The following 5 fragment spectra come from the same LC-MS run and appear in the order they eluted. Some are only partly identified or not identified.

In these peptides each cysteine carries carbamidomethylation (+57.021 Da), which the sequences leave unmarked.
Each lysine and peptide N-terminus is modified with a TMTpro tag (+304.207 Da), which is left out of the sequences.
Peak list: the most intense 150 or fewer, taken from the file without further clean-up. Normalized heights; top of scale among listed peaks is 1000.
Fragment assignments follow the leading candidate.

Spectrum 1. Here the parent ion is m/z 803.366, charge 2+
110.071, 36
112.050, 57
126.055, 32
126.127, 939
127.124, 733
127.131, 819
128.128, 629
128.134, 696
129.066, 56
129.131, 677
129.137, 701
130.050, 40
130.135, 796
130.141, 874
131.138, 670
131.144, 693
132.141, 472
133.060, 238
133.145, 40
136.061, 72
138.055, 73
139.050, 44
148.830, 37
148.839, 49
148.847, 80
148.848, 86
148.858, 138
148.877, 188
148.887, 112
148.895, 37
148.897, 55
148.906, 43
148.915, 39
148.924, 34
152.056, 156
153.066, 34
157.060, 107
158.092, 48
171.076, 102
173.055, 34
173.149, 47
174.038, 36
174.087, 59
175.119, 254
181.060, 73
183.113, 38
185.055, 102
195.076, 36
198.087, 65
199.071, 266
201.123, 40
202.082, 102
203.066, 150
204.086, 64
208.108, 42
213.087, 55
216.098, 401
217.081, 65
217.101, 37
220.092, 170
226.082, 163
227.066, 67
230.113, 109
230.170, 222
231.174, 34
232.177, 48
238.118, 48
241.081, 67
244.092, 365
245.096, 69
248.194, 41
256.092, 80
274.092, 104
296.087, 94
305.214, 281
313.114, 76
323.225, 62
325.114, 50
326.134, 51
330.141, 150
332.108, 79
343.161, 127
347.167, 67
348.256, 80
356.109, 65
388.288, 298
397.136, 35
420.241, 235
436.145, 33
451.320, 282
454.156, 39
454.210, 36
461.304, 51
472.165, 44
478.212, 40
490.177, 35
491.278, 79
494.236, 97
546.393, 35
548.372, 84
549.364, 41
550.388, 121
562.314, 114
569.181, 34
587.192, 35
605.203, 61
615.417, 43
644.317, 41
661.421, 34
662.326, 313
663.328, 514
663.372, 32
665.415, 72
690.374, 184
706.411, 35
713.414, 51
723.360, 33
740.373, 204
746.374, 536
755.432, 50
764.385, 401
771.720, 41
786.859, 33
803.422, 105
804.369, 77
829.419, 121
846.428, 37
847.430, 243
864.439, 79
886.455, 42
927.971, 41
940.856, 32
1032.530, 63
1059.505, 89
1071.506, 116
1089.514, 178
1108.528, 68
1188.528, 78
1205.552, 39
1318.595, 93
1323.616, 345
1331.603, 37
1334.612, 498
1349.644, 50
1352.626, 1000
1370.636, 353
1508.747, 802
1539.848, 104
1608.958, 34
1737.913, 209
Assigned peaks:
126.127	reporter
127.124	reporter
127.131	reporter
128.128	reporter
128.134	reporter
129.131	reporter
129.137	reporter
130.135	reporter
130.141	reporter
131.138	reporter
131.144	reporter
132.141	reporter
133.145	reporter
158.092	y1-NH3
175.119	y1
305.214	whole tag
330.141	y3-NH3
347.167	y3
420.241	b1
491.278	b2
494.236	y4
562.314	b3
644.317	y6-H2O
662.326	y6
690.374	b4
846.428	b6-H3PO4
Proposed peptides:
- DAAQSS(ph)PAFGDR, 0.75
- DAAQS(ph)SPAFGDR, 0.15
The peaks do not settle the modification site.
Source protein: Delta-aminolevulinic acid dehydratase (Alad, P10518)
Protein positions: 210-221

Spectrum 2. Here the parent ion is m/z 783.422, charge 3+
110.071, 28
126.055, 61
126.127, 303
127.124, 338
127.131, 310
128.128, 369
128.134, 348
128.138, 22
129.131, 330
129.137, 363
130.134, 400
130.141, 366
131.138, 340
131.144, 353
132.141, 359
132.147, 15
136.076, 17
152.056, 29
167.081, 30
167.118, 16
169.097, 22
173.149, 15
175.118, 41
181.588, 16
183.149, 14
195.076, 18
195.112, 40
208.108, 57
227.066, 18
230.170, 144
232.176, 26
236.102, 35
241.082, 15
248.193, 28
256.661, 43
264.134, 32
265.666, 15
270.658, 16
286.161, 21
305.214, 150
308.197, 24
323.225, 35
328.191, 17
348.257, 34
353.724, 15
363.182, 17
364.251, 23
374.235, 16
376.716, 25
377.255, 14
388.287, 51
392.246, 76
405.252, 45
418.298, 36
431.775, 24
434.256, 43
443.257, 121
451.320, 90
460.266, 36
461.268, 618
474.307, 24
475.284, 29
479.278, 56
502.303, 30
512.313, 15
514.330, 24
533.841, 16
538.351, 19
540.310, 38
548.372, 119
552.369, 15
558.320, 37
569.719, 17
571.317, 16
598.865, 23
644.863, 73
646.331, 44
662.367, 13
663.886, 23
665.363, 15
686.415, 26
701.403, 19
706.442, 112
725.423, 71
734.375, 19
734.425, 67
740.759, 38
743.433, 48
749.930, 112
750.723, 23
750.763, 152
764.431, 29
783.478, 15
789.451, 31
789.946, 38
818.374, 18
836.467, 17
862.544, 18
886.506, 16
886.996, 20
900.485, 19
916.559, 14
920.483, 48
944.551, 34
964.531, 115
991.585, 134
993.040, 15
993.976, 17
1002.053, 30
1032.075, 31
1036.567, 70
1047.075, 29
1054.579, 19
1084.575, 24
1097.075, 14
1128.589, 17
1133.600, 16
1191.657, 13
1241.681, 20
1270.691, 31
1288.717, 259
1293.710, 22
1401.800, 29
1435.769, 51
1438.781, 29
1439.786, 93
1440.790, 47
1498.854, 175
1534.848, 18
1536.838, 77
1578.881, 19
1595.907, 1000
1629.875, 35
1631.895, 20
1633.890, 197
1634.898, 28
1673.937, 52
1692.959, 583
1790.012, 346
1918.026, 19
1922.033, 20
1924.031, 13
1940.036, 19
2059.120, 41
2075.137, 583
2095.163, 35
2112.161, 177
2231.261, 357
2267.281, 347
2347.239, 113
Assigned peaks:
126.127	reporter
127.124	reporter
127.131	reporter
128.128	reporter
128.134	reporter
128.138	reporter
129.131	reporter
129.137	reporter
130.134	reporter
130.141	reporter
131.138	reporter
131.144	reporter
132.141	reporter
132.147	reporter
167.118	PP-CO internal
169.097	PA internal
195.112	PP internal
305.214	whole tag
308.197	PPL internal
353.724	y4^2+
364.251	a1
392.246	b1
405.252	PPPL internal
431.775	y5^2+
451.320	y1
461.268	b2-H3PO4
502.303	PPPPL internal
552.369	y2
558.320	b3-H3PO4
644.863	y9^2+
701.403	y10^2+
706.442	y4
749.930	y11^2+
750.763	parent-H3PO4^3+
789.451	y12-H2O^2+
789.946	y12-NH3^2+
862.544	y5
886.506	y14-H2O^2+
886.996	y14-NH3^2+
900.485	b15-H3PO4^2+
991.585	y6
1191.657	y8
1288.717	y9
1401.800	y10
1498.854	y11
1578.881	y12-NH3
1595.907	y12
1692.959	y13
1790.012	y14
Proposed peptides:
- SS(ph)PPPPLPAEERPGTK, 0.99
Bond coverage: 13 of 15
Source protein: Protein capicua homolog (Cic, Q924A2)
Protein positions: 2147-2162

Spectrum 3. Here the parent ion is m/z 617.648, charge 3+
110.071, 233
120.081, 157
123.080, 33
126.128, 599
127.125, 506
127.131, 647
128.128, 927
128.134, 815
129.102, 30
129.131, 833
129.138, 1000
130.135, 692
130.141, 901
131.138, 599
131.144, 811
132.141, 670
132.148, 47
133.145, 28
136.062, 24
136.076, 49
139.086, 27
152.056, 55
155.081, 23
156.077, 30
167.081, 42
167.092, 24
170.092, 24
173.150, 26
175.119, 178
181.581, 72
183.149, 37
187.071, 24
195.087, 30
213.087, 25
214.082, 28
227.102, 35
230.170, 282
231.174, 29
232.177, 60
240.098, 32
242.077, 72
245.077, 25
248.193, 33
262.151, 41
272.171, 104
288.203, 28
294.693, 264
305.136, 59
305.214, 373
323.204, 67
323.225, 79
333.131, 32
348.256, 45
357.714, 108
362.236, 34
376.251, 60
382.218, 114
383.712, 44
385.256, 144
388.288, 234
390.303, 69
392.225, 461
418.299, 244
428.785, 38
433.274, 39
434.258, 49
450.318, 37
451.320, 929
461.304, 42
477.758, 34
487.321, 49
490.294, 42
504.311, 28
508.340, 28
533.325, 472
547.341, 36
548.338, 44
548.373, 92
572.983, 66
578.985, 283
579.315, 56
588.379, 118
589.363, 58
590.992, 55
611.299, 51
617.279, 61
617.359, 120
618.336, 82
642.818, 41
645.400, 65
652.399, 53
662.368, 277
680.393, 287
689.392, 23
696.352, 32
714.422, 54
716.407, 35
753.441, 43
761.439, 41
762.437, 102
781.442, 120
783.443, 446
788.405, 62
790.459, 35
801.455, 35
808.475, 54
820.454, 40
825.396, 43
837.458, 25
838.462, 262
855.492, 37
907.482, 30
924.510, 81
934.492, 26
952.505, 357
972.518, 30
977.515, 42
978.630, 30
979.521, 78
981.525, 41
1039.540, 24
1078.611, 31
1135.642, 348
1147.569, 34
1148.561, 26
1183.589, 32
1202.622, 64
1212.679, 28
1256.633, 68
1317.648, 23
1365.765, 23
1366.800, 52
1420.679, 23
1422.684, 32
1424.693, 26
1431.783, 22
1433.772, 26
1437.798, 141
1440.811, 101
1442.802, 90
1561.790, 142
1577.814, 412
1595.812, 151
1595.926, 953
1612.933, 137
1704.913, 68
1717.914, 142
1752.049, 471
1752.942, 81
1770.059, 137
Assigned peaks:
110.071	imm H
120.081	imm F
126.128	reporter
127.125	reporter
127.131	reporter
128.128	reporter
128.134	reporter
129.131	reporter
129.138	reporter
130.135	reporter
130.141	reporter
131.138	reporter
131.144	reporter
132.141	reporter
132.148	reporter
133.145	reporter
294.693	y2^2+
305.214	whole tag
323.204	y3^2+
357.714	y4-H3PO4^2+
390.303	a1
418.299	b1
451.320	y1
533.325	b2
588.379	y2
645.400	y3
652.399	a3
680.393	b3
714.422	y4-H3PO4
753.441	a4
781.442	b4
801.455	y5-H3PO4
820.454	b5-H2O
838.462	b5
924.510	a6
934.492	b6-H2O
952.505	b6
972.518	y7-H3PO4
1039.540	b7
Proposed peptides:
- LDFTGNSS(ph)GHK, 0.98
Bond coverage: 10 of 10
Source protein: Proliferation marker protein Ki-67 (Mki67, E9PVX6)

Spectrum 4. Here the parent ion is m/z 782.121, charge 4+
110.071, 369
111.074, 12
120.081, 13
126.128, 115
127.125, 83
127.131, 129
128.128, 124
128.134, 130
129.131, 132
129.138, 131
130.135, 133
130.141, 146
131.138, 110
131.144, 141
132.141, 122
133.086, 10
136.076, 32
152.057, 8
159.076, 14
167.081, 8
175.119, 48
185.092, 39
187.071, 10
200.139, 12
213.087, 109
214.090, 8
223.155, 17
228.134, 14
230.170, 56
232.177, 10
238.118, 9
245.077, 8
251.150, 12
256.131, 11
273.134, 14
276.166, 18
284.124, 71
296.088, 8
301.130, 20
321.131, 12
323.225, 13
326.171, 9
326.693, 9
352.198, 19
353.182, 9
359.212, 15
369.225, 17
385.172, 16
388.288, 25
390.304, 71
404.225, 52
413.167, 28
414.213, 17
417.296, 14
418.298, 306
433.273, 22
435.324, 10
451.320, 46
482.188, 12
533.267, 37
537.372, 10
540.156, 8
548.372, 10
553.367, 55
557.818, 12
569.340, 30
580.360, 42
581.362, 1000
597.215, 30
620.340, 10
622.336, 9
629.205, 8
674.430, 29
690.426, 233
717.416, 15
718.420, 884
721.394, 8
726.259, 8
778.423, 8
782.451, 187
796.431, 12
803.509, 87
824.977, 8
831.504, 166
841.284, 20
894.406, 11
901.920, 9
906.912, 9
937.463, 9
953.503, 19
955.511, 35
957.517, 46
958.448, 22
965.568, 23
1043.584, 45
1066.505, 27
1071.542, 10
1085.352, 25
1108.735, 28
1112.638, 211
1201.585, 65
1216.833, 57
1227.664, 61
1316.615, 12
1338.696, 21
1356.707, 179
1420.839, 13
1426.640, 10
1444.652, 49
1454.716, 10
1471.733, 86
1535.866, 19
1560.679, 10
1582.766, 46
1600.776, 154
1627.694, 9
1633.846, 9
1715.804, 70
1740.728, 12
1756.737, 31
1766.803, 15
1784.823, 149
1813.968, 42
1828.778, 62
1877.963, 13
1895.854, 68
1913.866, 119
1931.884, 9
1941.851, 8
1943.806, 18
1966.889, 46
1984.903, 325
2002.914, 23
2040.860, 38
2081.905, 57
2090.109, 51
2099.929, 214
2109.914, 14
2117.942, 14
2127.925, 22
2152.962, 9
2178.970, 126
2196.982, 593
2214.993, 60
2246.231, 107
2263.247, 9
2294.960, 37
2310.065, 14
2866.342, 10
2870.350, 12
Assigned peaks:
110.071	imm H
111.074	imm H iso1
120.081	imm F
126.128	reporter
127.125	reporter
127.131	reporter
128.128	reporter
128.134	reporter
129.131	reporter
129.138	reporter
130.135	reporter
130.141	reporter
131.138	reporter
131.144	reporter
132.141	reporter
136.076	imm Y
159.076	DA-CO internal
175.119	y1
185.092	PD-CO internal
187.071	DA internal
213.087	PD internal
214.090	PD internal iso1
223.155	HL-CO internal
245.077	DE internal
251.150	HL internal
273.134	YH-CO internal
276.166	y2
284.124	PDA internal
301.130	YH internal
326.171	LPD internal
390.304	a1
404.225	y3
413.167	PDAE internal
414.213	YHL internal
418.298	b1
533.267	y4
553.367	a2
557.818	b7^2+
581.362	b2
622.336	b8^2+
690.426	a3
718.420	b3
803.509	a4
831.504	b4
965.568	y5
1043.584	b6
1112.638	y6
1227.664	y7
1338.696	y8-H2O
1356.707	y8
1454.716	y9-NH3
1471.733	y9
1582.766	y10-H2O
1600.776	y10
1715.804	y11
1784.823	y12-H3PO4
1913.866	y13-H3PO4
1984.903	y14-H3PO4
2099.929	y15-H3PO4
2196.982	y16-H3PO4
2294.960	y16
2310.065	y17-H3PO4
Proposed peptides:
- IYHLPDAES(ph)DEDEDFKEQTR, 0.99
Bond coverage: 18 of 19
Source protein: Septin-2 (Septin2, P42208)
Protein positions: 210-229

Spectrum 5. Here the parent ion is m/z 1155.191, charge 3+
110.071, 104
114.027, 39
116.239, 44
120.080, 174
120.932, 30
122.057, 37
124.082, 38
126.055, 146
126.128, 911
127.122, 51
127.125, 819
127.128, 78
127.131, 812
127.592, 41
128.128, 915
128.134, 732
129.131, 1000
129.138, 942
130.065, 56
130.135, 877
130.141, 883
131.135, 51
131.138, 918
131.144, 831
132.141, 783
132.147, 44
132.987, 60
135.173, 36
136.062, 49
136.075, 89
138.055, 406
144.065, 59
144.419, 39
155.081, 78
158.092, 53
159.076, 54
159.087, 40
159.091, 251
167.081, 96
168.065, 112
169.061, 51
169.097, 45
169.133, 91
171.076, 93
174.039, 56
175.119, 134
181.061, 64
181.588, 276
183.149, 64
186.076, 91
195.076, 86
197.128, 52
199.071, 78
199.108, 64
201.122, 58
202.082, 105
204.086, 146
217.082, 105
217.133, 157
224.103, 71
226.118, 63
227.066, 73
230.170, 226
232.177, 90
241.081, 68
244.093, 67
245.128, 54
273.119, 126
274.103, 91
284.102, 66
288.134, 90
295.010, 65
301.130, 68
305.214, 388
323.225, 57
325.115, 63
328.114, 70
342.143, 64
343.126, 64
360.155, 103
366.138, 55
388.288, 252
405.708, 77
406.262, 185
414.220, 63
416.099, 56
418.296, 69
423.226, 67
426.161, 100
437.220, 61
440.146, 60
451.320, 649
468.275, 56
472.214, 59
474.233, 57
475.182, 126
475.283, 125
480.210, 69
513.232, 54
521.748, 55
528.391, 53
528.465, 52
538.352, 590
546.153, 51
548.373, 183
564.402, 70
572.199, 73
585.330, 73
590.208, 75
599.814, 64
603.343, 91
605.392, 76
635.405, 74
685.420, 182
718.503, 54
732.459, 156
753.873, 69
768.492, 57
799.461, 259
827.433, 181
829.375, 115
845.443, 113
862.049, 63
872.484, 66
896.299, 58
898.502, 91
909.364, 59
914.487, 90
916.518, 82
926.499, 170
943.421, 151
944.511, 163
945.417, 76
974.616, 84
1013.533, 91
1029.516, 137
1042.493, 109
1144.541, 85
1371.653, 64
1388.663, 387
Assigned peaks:
120.080	imm F
126.128	reporter
127.122	reporter
127.125	reporter
127.128	reporter
127.131	reporter
128.128	reporter
128.134	reporter
129.131	reporter
129.138	reporter
130.135	reporter
130.141	reporter
131.135	reporter
131.138	reporter
131.144	reporter
132.141	reporter
132.147	reporter
159.091	imm W
273.119	SNA internal
274.103	SEG internal
305.214	whole tag
360.155	PFD internal
406.262	b1
451.320	y1
475.182	PFDD internal
475.283	b2-H3PO4
538.352	y2
590.208	PFDDD internal
603.343	b3-H3PO4
685.420	y3
799.461	y4
829.375	b4
845.443	b5-H3PO4
914.487	y5
943.421	b5
944.511	b6-H3PO4
1029.516	y6
1042.493	b6
1144.541	y7
1388.663	y9
Proposed peptides:
- TS(ph)QQNVSNASEGSTWNPFDDDNFSK, 0.98
Bond coverage: 12 of 24
Source protein: AP2-associated protein kinase 1 (Aak1, Q3UHJ0)
Protein positions: 679-703

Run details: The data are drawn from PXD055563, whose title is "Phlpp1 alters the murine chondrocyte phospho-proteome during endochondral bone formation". Sample from Mus musculus. The digesting enzyme was trypsin. Instrument for these spectra: Orbitrap Fusion Lumos.